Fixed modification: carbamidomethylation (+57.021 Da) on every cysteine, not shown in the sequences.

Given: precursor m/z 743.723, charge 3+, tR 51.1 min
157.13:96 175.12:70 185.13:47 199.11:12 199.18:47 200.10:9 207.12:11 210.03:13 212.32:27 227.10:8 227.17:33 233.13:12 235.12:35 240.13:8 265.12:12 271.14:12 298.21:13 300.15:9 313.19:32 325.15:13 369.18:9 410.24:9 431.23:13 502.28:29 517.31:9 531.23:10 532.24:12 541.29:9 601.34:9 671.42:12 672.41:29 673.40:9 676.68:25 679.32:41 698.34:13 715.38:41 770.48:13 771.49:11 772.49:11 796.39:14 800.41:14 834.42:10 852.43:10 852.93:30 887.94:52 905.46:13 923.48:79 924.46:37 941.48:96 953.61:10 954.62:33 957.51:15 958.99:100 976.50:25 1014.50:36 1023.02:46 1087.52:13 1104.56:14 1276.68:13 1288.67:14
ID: not identified

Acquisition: Species of origin: Hyphomicrobium sp. MC8b. Sample details: strain: MC8b; material: cells; medium: mineral minimal medium; time: exponential phase; genome: PRJEB40967. Enzyme: trypsin. MS/MS acquired on Q Exactive HF.